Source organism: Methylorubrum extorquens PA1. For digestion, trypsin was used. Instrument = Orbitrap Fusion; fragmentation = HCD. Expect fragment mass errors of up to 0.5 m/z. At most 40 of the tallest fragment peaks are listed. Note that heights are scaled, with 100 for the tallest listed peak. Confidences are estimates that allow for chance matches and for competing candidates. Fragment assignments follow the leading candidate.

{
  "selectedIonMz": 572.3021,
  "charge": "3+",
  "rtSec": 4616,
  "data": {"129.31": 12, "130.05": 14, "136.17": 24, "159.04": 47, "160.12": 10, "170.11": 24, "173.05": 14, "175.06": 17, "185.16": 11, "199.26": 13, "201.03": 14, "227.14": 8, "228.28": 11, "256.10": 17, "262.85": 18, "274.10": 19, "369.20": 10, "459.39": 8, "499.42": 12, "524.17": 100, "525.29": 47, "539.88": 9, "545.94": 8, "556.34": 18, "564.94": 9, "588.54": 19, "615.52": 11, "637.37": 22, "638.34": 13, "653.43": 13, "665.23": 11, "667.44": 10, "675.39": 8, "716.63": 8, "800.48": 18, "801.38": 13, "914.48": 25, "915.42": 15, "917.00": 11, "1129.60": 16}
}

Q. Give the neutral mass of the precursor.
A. Neutral mass: 1713.884 Da; formula: (m/z − 1.00728) × 3.

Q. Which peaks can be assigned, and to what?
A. 175.06 y1, 524.17 y4, 262.85 y4++, 637.37 y5, 800.48 y6, 914.48 y7, 564.94 y9++, 615.52 y10++, 665.23 y11++, 274.10 b2, 539.88 b9++, 256.10 b2-H2O, 369.20 b3-H2O, 136.17 imm Y, 159.04 imm W, 525.29 y4 iso1

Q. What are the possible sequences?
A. WSIVTTLNYLPHDR
Assignment confidence: 0.99

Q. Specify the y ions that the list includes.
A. y1, y4, y5, y6, y7, y9, y10 and y11.

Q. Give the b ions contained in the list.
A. b2 and b9.

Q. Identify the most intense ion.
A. For m/z 524.17, the assignment is y4: the last 4 residues (PHDR), charge 1+.

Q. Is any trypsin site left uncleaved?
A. No, none.